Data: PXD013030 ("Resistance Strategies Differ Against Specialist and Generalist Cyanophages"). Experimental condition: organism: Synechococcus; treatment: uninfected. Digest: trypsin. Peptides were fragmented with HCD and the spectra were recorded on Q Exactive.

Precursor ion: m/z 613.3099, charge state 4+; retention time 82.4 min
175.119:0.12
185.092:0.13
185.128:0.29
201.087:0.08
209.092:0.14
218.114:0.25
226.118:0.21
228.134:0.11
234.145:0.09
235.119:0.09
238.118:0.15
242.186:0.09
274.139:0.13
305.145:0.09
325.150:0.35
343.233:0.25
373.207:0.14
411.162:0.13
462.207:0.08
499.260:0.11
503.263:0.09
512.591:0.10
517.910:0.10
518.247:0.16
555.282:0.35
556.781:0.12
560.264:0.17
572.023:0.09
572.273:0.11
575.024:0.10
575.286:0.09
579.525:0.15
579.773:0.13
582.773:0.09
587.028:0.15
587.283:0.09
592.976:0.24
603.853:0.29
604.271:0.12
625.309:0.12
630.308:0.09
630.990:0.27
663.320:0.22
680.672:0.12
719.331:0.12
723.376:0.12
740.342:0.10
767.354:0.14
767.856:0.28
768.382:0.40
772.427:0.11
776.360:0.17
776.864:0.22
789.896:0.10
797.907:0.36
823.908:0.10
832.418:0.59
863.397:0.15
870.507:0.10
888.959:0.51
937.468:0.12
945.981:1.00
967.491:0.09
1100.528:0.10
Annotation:
- int(PS), 185.092
- y2-NH3, 201.087
- y2, 218.114
- int(PQ), 226.118
- int(LN), 228.134
- int(HP), 235.119
- y3, 305.145
- b4, 411.162
- b14+++, 512.591
- b15+++, 555.282
- y6, 560.264
- b16+++, 592.976
- b17+++, 630.990
- b12++, 663.320
- b14++, 768.382
- b15-NH3++, 823.908
- b15++, 832.418
- b16++, 888.959
- b17-NH3++, 937.468
- b17++, 945.981
- b10, 1100.528
Suggested sequence: GSEHPH(cam)AAQKPQPLQLNPSASAQ, 0.20 or GSEHPHAAQK(cam)PQPLQLNPSASAQ, 0.15
Measured neutral mass: 2449.210 Da